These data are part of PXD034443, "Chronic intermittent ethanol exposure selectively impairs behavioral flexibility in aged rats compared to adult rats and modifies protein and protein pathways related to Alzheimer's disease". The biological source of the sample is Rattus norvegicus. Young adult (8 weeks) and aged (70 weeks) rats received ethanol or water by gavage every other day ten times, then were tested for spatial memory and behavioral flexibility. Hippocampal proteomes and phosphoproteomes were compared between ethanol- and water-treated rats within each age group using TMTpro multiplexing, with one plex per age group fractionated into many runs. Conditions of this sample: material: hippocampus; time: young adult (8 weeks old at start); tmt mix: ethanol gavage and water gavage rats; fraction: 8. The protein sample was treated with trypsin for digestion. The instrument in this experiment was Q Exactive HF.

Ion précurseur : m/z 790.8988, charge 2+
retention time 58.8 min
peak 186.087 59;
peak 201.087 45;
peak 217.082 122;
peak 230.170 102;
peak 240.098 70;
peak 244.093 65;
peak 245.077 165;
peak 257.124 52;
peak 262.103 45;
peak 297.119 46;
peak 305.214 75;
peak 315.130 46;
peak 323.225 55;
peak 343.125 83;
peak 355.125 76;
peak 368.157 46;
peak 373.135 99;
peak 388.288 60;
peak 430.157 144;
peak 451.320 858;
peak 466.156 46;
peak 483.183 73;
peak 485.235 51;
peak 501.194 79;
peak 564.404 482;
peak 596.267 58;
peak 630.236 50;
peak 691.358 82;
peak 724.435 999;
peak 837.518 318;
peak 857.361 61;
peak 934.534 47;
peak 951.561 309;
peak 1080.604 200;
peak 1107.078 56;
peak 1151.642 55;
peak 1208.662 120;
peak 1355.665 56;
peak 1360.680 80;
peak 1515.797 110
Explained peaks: y(1) (451.320), y(2) (564.404), y(3) (724.435), y(4) (837.518), y(5) (951.561), y(6) (1080.604), y(7) (1151.642), y(8) (1208.662), b(2) (245.077), b(3) (373.135), b(4) (430.157), b(5) (501.194), b(6) (630.236), b(8) (857.361), y(5)-NH3 (934.534), b(3)-H2O (355.125), b(5)-H2O (483.183), a(2) (217.082), int. QG (186.087), int. AE (201.087), int. EN (244.093), int. QGA (257.124), int. EQG-H2O (297.119), int. EQG (315.130), cleaved tag (305.214)
Candidate: DEQGAENLC(cam)IK(tmtpro)
P(correct): 0.99
Lower-ranked matches: n/a
PTMs: carbamidomethylation on C9 and a TMTpro tag on K11; Share of listed intensity explained: 82%; Bonds covered: 9 of 10; Protein's organism: Rattus norvegicus; Measured neutral mass: 1579.783 Da; Order not shown by the fragments: D1-E2